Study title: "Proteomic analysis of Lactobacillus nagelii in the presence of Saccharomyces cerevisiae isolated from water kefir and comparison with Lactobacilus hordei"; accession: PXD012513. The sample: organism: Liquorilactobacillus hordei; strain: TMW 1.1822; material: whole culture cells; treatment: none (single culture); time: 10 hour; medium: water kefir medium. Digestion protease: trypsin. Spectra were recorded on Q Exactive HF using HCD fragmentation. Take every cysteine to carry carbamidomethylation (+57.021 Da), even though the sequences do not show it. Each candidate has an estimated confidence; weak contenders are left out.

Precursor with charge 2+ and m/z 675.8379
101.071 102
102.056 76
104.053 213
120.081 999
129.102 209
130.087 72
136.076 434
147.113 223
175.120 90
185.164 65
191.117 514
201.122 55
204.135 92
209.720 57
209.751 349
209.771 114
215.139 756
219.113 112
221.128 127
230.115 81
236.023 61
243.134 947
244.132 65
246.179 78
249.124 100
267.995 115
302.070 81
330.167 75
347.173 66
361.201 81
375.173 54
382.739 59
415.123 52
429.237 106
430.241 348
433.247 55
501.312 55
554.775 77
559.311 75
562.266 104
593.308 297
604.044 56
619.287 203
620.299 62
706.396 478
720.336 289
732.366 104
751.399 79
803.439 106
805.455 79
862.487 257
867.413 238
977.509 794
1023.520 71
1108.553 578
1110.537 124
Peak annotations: [(102.056, "E immonium"), (104.053, "M immonium"), (136.076, "Y immonium"), (175.120, "y1"), (215.139, "a2"), (243.134, "b2"), (430.241, "y4"), (433.247, "int GVLY"), (554.775, "y10++"), (593.308, "y5"), (619.287, "y11++"), (706.396, "y6"), (805.455, "y7"), (862.487, "y8"), (977.509, "y9"), (1108.553, "y10")]
Proposed sequence: LEMN(deam)GVLYTGPR 99%
Mods: deamidation on N4
Formula: C59H95N15O19S
Mass error: -2.7 ppm
Intensity explained: 51%
Backbone bonds with an ion: 9 of 11
Organism: Liquorilactobacillus hordei
Residues the ladder does not order: T9-P11